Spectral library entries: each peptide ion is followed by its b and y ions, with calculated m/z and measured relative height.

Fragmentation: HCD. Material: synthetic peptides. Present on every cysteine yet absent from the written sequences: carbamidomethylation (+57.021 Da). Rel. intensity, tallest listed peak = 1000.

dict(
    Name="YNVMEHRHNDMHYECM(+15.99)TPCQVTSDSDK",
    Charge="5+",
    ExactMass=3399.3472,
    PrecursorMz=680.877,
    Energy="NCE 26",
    peak_mz=np.array([147.113,278.114,326.643,349.172,376.177,377.182,464.199,551.231,568.748,619.591,648.781,652.278,672.935,721.947,740.616,751.347,755.629,782.830,841.324,879.405,884.010,928.883,1132.940]),
    i=np.array([73,106,56,96,37,19,72,244,72,32,96,1000,76,176,79,374,299,39,89,121,52,43,78]),
    annotation=["y1+","b2+","y6++","y3+","y7++","b3+","y4+","y5+","y10++","b14+++","b10++","y6+","b15+++","b16+++","y18+++","y7+","b17+++","b12++","b19+++","y8+","b20+++","b14++","b17++"]
)

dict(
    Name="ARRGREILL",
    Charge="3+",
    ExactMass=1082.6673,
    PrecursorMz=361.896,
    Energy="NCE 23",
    peak_mz=np.array([132.102,192.627,245.186,299.188,363.710,420.252,476.794]),
    i=np.array([1000,95,116,454,303,153,738]),
    annotation=["y1+","b3++","y2+","b5++","b6++","b7++","b8++"]
)

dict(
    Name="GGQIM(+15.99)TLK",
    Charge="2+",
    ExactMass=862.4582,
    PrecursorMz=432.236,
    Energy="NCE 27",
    peak_mz=np.array([115.050,147.113,243.109,260.197,356.193,361.245,375.215,403.726,508.280,621.364,749.423]),
    i=np.array([80,1000,120,193,7,129,25,21,162,303,37]),
    annotation=["b2+","y1+","b3+","y2+","b4+","y3+","y6++","y7++","y4+","y5+","y6+"]
)

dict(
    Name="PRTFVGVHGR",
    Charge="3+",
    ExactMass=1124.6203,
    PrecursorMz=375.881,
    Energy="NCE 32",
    peak_mz=np.array([175.119,185.103,232.140,234.638,251.642,254.161,263.148,312.682,355.209,369.199,468.268,502.277,525.289,601.346,624.358,658.367,757.436]),
    i=np.array([500,737,492,96,48,120,77,179,178,1000,159,599,716,60,75,813,115]),
    annotation=["y1+","y3++","y2+","y4++","b4++","b2+","y5++","y6++","b3+","y3+","y4+","b4+","y5+","b5+","y6+","b6+","b7+"]
)

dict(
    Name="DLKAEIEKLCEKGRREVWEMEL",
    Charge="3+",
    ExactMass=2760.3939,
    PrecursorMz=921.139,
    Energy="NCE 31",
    peak_mz=np.array([132.102,229.118,357.213,428.250,557.293,670.377,716.872,781.393,799.420,861.409,917.951,981.998,1046.519,1103.061,1167.583,1185.615,1203.101,1267.149,1315.657]),
    i=np.array([29,67,60,235,97,57,86,29,43,67,93,138,301,310,446,27,1000,198,24]),
    annotation=["y1+","b2+","b3+","b4+","b5+","b6+","y11++","y12++","b7+","y13++","y14++","y15++","y16++","y17++","y18++","b19++","y19++","y20++","b21++"]
)

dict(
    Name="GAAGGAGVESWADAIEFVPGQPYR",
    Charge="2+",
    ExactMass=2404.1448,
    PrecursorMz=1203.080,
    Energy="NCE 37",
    peak_mz=np.array([129.066,175.119,200.103,257.124,314.146,338.182,385.183,435.235,442.204,541.273,563.294,620.315,670.315,717.368,757.348,816.436,963.505,1092.547,1205.631,1276.668,1391.695,1462.733,1648.812,1735.844,1864.886]),
    i=np.array([26,113,18,51,81,9,21,220,38,24,17,51,23,1000,12,133,151,171,78,178,105,136,42,48,40]),
    annotation=["b2+","y1+","b3+","b4+","b5+","y2+","b6+","y3+","b7+","b8+","y4+","y5+","b9+","y6+","b10+","y7+","y8+","y9+","y10+","y11+","y12+","y13+","y14+","y15+","y16+"]
)

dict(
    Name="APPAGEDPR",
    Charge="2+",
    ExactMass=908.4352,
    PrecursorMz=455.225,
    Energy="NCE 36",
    peak_mz=np.array([169.097,175.119,266.150,272.172,573.263,644.300,741.353]),
    i=np.array([121,101,11,1000,12,29,204]),
    annotation=["b2+","y1+","b3+","y2+","y5+","y6+","y7+"]
)